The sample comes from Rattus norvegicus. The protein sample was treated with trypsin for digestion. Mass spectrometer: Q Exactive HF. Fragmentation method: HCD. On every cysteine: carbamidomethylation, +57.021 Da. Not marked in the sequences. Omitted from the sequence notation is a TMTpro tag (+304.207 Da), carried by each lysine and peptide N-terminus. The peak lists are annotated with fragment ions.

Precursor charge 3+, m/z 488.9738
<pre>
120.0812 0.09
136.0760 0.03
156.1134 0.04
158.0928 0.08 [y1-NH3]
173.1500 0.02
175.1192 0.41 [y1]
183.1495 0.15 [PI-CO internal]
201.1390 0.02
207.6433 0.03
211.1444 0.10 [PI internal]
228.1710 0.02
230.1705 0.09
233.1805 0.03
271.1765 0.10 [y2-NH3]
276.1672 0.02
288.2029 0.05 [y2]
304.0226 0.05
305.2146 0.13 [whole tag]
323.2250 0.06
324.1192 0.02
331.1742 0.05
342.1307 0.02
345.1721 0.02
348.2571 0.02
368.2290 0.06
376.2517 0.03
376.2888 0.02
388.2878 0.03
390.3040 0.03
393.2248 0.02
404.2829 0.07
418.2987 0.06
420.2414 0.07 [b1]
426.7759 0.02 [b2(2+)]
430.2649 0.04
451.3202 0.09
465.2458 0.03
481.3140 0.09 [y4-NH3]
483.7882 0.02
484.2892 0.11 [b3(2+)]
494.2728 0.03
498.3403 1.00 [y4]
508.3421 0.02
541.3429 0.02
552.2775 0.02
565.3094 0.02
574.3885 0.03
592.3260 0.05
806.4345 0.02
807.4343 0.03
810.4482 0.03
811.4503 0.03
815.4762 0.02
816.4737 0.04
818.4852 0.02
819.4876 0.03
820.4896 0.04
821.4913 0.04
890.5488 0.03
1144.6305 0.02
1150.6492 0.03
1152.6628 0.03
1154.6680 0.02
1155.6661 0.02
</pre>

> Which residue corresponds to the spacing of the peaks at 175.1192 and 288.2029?
The gap is 113.0837, which matches leucine or isoleucine (L/I), residue mass 113.0841.

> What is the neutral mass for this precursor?
Applying (m/z − 1.00728) × 3 yields 1463.900 Da.

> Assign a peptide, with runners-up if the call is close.
DKDPILR (very high, 98%)

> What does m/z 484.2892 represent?
The ion b3(2+) accounts for m/z 484.2892: the first 3 residues (DKD), charge 2+.

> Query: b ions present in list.
b1, b2 and b3.